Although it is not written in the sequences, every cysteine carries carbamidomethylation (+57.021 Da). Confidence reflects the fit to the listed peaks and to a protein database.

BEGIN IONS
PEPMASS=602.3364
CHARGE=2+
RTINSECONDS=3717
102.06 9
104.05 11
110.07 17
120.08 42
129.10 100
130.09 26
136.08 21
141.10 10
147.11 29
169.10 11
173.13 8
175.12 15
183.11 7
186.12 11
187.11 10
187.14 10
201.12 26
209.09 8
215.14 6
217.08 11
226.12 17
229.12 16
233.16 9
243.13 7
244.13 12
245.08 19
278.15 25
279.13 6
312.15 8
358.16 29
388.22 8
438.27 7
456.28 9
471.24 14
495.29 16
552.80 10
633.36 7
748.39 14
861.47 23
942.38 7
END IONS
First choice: VDKLDELIMK 99%
PTMs: none; Mass error: +0.2 ppm; Explained intensity: 52%; Backbone bonds with an ion: 7 of 9; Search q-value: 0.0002; Protein: Adenylosuccinate lyase (bma-adsl-1, A0A0I9N4H5); Residues: 219-228; Measured neutral mass: 1202.658 Da; Order not shown by the fragments: E6-I8
Annotation: 147.11 = y1 +K | 278.15 = y2 +M | 633.36 = y5 +ELI | 748.39 = y6 +D | 861.47 = y7 +L | 495.29 = y8^2 +K | 552.80 = y9^2 +D | 456.28 = b4 | 129.10 = y1-18 | 130.09 = y1-17 | 438.27 = b4-18 | 187.11 = a2 | 358.16 = internal-LDE | 471.24 = internal-LDEL | 102.06 = imm(E) | 104.05 = imm(M)

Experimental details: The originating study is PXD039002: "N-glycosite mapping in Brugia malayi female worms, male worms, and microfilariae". The biological source of the sample is Brugia malayi. Sample details: material: microfilariae; time: microfilariae; treatment: PNGase F deglycosylation in 18O water; extract: total tryptic peptides (no enrichment). Cleaved with trypsin. The spectra come from Q Exactive, and fragmentation was by HCD.